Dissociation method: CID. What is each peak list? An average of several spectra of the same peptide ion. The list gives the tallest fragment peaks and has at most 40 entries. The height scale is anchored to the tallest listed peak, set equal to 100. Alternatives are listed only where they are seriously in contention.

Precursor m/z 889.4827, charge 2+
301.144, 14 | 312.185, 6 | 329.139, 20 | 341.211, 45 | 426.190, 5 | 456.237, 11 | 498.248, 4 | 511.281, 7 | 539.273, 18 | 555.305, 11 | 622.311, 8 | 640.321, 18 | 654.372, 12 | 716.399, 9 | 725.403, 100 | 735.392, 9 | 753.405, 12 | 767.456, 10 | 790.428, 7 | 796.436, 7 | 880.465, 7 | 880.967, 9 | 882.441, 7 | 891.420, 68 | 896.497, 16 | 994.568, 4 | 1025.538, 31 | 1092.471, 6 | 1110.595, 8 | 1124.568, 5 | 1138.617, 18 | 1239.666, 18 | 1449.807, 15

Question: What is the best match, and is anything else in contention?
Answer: AAGEPLTIEEIVVDPPK, firm, 99%

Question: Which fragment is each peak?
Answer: 341.21 (y3), 456.24 (y4), 555.31 (y5), 654.37 (y6), 767.46 (y7), 896.50 (y8), 1025.54 (y9), 1138.62 (y10), 1239.67 (y11), 1449.81 (y13), 725.40 (y13^2), 329.14 (b4), 426.19 (b5), 539.27 (b6), 640.32 (b7), 753.41 (b8), 882.44 (b9), 1124.57 (b11), 716.40 (y13-H2O^2), 622.31 (b7-H2O), 735.39 (b8-H2O), 301.14 (a4), 511.28 (a6), 880.47 (precursor-H2O^2), 880.97 (precursor-NH3^2), 312.19 (internal PLT)